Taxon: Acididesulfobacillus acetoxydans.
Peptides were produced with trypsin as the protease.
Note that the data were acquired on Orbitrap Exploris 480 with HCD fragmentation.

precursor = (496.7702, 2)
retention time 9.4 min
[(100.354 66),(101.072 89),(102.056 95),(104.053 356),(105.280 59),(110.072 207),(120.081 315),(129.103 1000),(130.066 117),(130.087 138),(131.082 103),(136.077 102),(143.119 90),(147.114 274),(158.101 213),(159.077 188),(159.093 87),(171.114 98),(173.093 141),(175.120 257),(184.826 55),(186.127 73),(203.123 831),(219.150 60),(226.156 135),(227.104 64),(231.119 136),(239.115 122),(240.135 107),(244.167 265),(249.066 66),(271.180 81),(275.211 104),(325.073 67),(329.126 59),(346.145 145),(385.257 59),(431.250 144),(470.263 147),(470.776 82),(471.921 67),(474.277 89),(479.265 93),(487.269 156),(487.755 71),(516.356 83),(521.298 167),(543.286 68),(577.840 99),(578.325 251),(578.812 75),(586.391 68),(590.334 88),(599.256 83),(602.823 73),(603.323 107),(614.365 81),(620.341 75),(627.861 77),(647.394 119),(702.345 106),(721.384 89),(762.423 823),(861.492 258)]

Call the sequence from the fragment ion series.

Precursor: m/z 496.7702; charge: 2+; neutral mass: 991.526 Da.

Series: y; read from: C-terminus; start: water plus a proton (19.018):
y1 147.114: +128.096 = K
y2 275.211: +128.097 = K
y4 516.356: +241.145 = a gap, perhaps L/I + Q
y5 647.394: +131.038 = M
y6 762.423: +115.029 = D
y7 861.492: +99.069 = V
From the last y ion up to MH+: 131.04 = M

The b ions, taken from the N-terminus, build up from a proton (1.007):
b2 231.119: +230.112 = a gap, perhaps M + V
b3 346.145: +115.026 = D

Together the steps give MVDM[241.145 Da]KK, with each open stretch written as its mass.

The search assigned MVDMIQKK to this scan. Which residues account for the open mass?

241.145: IQ, 241.143 by calculation
The peptide's calculated mass is 991.519 Da.

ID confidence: confident
Peak annotations: y(1)-H2O (129.103); a(2) (203.123); y(6) (762.423); M immonium (104.053); y(1) (147.114); y(7) (861.492); b(3) (346.145); y(7) 2+ (431.250); y(1)-NH3 (130.087); b(2) (231.119); y(5) (647.394); y(2) (275.211); Q immonium (101.072); y(4) (516.356); y(3)-H2O (385.257)